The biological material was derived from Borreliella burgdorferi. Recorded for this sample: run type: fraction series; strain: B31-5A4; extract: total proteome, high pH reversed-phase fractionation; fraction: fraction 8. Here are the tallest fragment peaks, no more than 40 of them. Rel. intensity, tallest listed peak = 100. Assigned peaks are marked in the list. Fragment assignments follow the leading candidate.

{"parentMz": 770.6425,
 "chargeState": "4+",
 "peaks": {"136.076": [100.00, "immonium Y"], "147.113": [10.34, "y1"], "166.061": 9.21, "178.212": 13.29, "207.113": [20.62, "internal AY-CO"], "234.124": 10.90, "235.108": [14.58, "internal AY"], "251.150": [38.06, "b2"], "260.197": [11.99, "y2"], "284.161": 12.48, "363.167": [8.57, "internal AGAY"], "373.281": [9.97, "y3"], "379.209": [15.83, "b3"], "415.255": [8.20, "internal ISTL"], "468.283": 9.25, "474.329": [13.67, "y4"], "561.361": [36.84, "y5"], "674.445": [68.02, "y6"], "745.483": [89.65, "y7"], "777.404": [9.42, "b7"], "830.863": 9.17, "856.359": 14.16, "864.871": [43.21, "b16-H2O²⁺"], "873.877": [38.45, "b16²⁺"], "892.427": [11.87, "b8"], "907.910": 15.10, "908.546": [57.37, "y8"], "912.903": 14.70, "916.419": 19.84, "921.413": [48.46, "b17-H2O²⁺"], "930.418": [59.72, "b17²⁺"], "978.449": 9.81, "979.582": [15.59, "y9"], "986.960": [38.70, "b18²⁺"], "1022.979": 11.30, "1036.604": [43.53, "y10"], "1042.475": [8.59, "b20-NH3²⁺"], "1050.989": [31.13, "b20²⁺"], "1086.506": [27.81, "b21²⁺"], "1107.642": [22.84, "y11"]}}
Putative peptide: IHQNNGLDTENNHN(+0.98)GSLLAGAYAISTLIK
Probability correct: 65%
Other possibilities: IHQNNGLDTENN(+0.98)HNGSLLAGAYAISTLIK, probability 10%; IHQNNGLDTEN(+0.98)NHNGSLLAGAYAISTLIK, probability 10%; IHQNN(+0.98)GLDTENNHNGSLLAGAYAISTLIK, probability 5%
Neutral mass: 3078.541 Da